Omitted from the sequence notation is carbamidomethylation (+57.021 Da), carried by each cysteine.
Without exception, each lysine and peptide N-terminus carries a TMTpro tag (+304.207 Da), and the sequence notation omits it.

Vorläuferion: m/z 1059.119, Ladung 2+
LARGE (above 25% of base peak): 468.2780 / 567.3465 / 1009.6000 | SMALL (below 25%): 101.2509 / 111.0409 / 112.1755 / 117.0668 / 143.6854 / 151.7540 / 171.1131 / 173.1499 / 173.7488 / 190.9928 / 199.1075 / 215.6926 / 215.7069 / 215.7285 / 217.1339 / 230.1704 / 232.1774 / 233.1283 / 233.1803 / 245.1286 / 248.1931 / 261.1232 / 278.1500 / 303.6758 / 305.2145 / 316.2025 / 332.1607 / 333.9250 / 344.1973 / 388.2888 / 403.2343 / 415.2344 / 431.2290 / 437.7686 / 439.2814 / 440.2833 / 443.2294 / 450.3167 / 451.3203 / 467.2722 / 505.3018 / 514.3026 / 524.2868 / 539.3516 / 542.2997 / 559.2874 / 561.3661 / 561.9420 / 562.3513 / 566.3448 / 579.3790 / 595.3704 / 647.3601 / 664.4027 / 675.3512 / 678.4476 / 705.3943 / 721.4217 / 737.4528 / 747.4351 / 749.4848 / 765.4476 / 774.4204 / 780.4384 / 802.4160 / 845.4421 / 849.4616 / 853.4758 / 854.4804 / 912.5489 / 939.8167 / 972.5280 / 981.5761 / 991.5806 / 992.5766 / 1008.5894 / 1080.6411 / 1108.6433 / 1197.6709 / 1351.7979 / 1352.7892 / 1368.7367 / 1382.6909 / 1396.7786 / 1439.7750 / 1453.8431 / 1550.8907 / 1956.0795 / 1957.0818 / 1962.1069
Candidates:
  YVPTPFVPYAVQK | 99%
Modifications: only the fixed ones
Molecular formula: C91[13C]14H159N17[15N]4O24
Monoisotopic mass: 2116.2218 Da
Cleavages seen: 10 of 12
Protein: Glucose 1,6-bisphosphate synthase (PGM2L1, Q6PCE3)
Location: 151-163
Precursor neutral mass: 2116.223 Da
Residues the ladder does not order: P5-V7
Assigned peaks:
451.3203 → y1
579.3790 → y2
678.4476 → y3
749.4848 → y4
912.5489 → y5
1009.6000 → y6
505.3018 → y6++
1352.7892 → y9
1453.8431 → y10
1550.8907 → y11
468.2780 → b1
567.3465 → b2
664.4027 → b3
765.4476 → b4
1108.6433 → b7
561.3661 → y2-H2O
562.3513 → y2-NH3
992.5766 → y6-NH3
747.4351 → b4-H2O
440.2833 → a1
539.3516 → a2
737.4528 → a4
1080.6411 → a7
171.1131 → int AV
199.1075 → int PT
217.1339 → int PF-CO
233.1283 → int PY-CO
245.1286 → int PF
261.1232 → int PY
332.1607 → int PYA
344.1973 → int PFV
431.2290 → int VPYA
443.2294 → int PTPF
542.2997 → int PTPFV
559.2874 → int PYAVQ
675.3512 → int PFVPYA
305.2145 → whole tag

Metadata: The sample under study is from Homo sapiens. The sample: material: cells; health: childhood B cell precursor acute lymphoblastic leukemia; extract: soluble protein after heat treatment; fraction: 56. Protein digestion was performed with trypsin. Precursors were fragmented using HCD; instrument: Q Exactive HF.